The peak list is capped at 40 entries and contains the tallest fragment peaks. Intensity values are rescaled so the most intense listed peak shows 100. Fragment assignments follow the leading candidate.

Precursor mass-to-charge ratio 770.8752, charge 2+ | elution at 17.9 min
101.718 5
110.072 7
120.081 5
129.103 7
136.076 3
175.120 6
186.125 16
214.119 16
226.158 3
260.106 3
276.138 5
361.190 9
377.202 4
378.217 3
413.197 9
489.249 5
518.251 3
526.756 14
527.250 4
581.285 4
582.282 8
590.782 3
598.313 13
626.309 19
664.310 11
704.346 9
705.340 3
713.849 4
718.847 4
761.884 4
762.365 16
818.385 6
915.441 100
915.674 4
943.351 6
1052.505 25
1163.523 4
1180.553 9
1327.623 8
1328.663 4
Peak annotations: y8 (915.441), y9 (1052.505), b5 (626.309), a2 (186.125), prec-17^2 (762.365), b2 (214.119), y9^2 (526.756), a5 (598.313), y11^2 (664.310), b3 (361.190), internal-FQH (413.197), y6 (704.346), y10 (1180.553), y11 (1327.623), immonium H (110.072), y7 (818.385), y1 (175.120), immonium F (120.081), internal-FQ (276.138), b4 (489.249), y3 (377.202), y10-17 (1163.523), y12^2 (713.849), prec-18^2 (761.884), b6-18 (705.340), y10^2 (590.782), b9^2 (518.251)
Leading candidate: NVFQHPNPTEAMR (confidence 0.99)
Mods: none
Formula: C66H101N21O20S
Theoretical neutral mass: 1539.7252 Da
Precursor mass error: +6.9 ppm
Matched intensity: 85%
Cleavages seen: 10 of 12
From protein: Fructose-bisphosphate aldolase (C3Y92_17365, A0A4P6HP83)
Residues: 231-243
Measured neutral mass: 1539.736 Da
Order not fixed by the main ion series: P8-T9, A11-M12

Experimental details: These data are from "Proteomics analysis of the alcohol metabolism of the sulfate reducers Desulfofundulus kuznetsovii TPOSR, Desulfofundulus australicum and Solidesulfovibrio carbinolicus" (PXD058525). Sample details: material: cells; genotype: wild type; treatment: electron donor: ethanol; dose: 20 mM; medium: sulfate basal medium with cobalt and vitamin B12; time: mid-exponential phase. The protease used was trypsin. Fragment spectra were generated by HCD and measured on Orbitrap Exploris 480.